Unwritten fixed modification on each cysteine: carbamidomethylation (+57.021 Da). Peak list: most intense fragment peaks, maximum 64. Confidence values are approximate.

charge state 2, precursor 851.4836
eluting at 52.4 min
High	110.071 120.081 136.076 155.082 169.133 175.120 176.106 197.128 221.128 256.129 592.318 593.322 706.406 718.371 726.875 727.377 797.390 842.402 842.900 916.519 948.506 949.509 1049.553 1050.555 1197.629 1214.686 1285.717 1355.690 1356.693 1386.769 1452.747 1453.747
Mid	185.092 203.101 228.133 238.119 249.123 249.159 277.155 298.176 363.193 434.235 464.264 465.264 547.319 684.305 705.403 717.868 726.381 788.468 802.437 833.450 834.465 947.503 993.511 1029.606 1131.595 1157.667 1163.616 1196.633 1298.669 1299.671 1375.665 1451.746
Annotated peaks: {"175.120": "y1", "363.193": "y3", "434.235": "y4", "547.319": "y5", "788.468": "y7", "916.519": "y8", "1029.606": "y9", "1157.667": "y10", "1214.686": "y11", "1285.717": "y12", "1386.769": "y13", "203.101": "b2", "185.092": "b2-H2O", "298.176": "b3-H2O"}
Candidate sequences: {"TTLTAGQIQQLLASTR": 0.99}
Modified residues: none
Formula: C72H128N22O25
Bonds covered: 12 of 15
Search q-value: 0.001
From protein: Collagen alpha-3(VI) chain (COL6A3, E1BB91)
Residues: 1408-1423
Precursor neutral mass: 1700.953 Da
Residues the ladder does not order: Q10-L11, S14-T15

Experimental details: Species: Bos taurus. For digestion, trypsin was used. The instrument in this experiment was Q Exactive HF; ions were fragmented by HCD.